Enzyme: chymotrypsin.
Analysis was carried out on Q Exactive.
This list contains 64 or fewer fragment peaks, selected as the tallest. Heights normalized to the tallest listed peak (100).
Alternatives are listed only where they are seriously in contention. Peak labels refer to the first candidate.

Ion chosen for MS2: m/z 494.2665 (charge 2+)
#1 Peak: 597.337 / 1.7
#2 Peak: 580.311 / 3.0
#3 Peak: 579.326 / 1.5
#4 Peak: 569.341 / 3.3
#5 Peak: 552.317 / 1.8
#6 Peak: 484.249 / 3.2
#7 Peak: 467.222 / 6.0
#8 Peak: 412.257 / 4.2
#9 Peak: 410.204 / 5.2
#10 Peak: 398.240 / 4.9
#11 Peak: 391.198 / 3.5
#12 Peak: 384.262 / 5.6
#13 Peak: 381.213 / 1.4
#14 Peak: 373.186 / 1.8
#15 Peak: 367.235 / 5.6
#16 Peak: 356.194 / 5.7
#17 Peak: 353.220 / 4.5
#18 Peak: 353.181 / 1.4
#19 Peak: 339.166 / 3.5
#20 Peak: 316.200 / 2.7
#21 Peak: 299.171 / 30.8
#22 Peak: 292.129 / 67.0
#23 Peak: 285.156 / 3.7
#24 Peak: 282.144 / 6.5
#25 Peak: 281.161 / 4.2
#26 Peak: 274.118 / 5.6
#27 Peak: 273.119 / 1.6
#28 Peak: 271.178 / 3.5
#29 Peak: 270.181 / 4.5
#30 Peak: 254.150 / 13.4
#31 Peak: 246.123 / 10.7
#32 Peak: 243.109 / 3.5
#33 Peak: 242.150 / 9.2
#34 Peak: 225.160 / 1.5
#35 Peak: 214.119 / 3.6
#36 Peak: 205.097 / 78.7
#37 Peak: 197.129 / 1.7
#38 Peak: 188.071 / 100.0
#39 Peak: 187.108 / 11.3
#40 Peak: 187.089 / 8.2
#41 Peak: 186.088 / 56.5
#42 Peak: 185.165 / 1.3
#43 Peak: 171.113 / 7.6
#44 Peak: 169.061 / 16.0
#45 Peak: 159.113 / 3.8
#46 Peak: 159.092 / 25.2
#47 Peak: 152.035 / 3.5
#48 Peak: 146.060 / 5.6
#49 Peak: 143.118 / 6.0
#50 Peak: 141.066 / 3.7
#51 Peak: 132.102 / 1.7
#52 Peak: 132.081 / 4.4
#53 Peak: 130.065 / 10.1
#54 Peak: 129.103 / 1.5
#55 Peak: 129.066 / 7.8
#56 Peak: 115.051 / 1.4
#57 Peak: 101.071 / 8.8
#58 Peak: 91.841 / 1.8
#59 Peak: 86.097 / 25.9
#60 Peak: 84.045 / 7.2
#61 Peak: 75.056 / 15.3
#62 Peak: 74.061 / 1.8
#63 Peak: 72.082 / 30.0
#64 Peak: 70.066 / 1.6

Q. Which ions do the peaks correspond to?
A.
Imm-V	72.082
Imm-Q-NH3	84.045
Imm-L/I	86.097
Imm-Q	101.071
internal GI-CO	143.118
Imm-W	159.092
internal VS-CO	159.113
b2-NH3	169.061
internal GI	171.113
b2	186.088
y1-H2O	187.089
internal VS	187.108
y1	205.097
internal QL	242.150
internal GIV	270.181
a3	271.178
y2-H2O	274.118
b3-H2O	281.161
b3-NH3	282.144
y2	292.129
b3	299.171
y3-H2O	373.186
y3	391.198
internal QGIV	398.240
b4-NH3	410.204
internal LQGI	412.257
b5-NH3	467.222
b5	484.249
a6	569.341
b6-H2O	579.326
b6-NH3	580.311
b6	597.337

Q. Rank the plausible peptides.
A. GQLQGIVSW (confidence 95%)

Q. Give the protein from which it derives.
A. Trypsin-4 (Try4, Q9R0T7), residues 208 to 216; the same sequence is also encoded elsewhere (other genes: 6).

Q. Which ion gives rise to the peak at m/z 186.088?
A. The signal at m/z 186.088 is annotated b2: the first 2 residues (GQ), charge 1+.

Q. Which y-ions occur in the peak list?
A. y1, y2 and y3.

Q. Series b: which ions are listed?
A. b2, b3, b5 and b6.